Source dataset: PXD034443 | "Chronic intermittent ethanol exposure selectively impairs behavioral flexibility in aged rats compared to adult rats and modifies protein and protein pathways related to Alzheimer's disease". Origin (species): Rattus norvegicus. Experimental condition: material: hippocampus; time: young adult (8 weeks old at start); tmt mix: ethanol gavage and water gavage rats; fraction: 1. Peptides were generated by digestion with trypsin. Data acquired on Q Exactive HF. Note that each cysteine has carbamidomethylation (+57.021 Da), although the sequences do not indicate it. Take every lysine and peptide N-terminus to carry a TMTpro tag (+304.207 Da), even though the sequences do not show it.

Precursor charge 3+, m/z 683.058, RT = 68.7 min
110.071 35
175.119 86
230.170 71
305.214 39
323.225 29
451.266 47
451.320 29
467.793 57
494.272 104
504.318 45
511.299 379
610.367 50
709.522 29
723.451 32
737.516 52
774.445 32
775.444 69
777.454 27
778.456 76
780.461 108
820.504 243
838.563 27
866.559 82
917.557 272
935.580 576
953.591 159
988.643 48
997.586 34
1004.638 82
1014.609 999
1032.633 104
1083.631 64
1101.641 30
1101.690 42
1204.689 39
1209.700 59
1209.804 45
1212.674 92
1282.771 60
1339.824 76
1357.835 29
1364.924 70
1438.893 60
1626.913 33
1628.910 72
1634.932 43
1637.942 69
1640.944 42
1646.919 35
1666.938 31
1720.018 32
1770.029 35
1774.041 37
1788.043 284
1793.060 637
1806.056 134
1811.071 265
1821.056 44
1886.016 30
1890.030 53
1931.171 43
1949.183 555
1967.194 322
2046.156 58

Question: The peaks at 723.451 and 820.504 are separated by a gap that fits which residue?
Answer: Gap 97.053: proline (P), residue mass 97.053.

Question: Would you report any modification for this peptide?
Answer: Yes. To be listed: phosphorylation on S3.

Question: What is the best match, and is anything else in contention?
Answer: KES[+79.9663]PPPLVPPAAR, 99%

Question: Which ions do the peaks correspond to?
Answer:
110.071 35 n/a
175.119 86 y1
230.170 71 n/a
305.214 39 whole tag
323.225 29 n/a
451.266 47 n/a
451.320 29 n/a
467.793 57 n/a
494.272 104 y5-NH3
504.318 45 int. PPPLV
511.299 379 y5
610.367 50 y6
709.522 29 a1
723.451 32 y7
737.516 52 b1
774.445 32 n/a
775.444 69 n/a
777.454 27 n/a
778.456 76 n/a
780.461 108 n/a
820.504 243 y8
838.563 27 a2
866.559 82 b2
917.557 272 y9
935.580 576 b3-H3PO4
953.591 159 n/a
988.643 48 n/a
997.586 34 y10-NH3
1004.638 82 n/a
1014.609 999 y10
1032.633 104 b4-H3PO4
1083.631 64 y11-H3PO4
1101.641 30 n/a
1101.690 42 n/a
1204.689 39 n/a
1209.700 59 n/a
1209.804 45 n/a
1212.674 92 y12-H3PO4
1282.771 60 n/a
1339.824 76 b7-H3PO4
1357.835 29 n/a
1364.924 70 n/a
1438.893 60 b8-H3PO4
1626.913 33 n/a
1628.910 72 n/a
1634.932 43 n/a
1637.942 69 n/a
1640.944 42 n/a
1646.919 35 n/a
1666.938 31 n/a
1720.018 32 n/a
1770.029 35 n/a
1774.041 37 n/a
1788.043 284 n/a
1793.060 637 n/a
1806.056 134 n/a
1811.071 265 n/a
1821.056 44 n/a
1886.016 30 n/a
1890.030 53 n/a
1931.171 43 n/a
1949.183 555 n/a
1967.194 322 n/a
2046.156 58 n/a

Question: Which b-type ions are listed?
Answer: b1 and b2.

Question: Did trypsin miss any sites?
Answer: 1: after K1.

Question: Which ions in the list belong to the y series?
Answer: y1, y5, y6, y7, y8, y9 and y10.